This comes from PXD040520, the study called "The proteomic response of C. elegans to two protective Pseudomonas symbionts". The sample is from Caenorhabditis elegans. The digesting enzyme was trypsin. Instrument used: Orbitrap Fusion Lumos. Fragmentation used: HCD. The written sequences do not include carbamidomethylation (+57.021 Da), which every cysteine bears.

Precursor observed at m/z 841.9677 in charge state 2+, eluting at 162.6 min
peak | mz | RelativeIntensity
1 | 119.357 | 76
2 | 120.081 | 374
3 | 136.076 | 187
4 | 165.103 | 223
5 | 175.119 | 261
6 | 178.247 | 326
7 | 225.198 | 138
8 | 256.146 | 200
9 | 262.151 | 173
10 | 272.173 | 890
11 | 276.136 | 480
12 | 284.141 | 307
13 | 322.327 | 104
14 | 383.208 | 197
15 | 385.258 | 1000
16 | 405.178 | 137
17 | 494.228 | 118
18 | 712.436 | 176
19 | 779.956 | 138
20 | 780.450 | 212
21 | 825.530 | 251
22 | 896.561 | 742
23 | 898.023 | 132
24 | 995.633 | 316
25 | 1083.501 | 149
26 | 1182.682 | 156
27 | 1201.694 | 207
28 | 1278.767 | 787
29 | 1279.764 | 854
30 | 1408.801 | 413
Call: FQEPWVAIVIDPLR
Estimated probability: 0.99
PTMs: none
Molecular formula: C81H123N19O20
Calculated mass: 1681.9192 Da
Error: +1.0 ppm
Intensity explained: 63%
Backbone bonds with an ion: 8 of 13
Protein match: COP9 signalosome complex subunit 5 (csn-5, P91001)
Protein's organism: Caenorhabditis elegans
Precursor neutral mass: 1681.921 Da
Order taken from the database: F1-Q2, P4-W5, V9-D11, P12-L13
Fragment ions: y1 = 175.119 | y3 = 385.258 | y6 = 712.436 | y7 = 825.530 | y8 = 896.561 | y9 = 995.633 | y11 = 1278.767 | b2 = 276.136 | b3 = 405.178 | int(PW-CO) = 256.146 | int(PW) = 284.141 | int(PWV) = 383.208 | immonium F = 120.081 | y11 isotope = 1279.764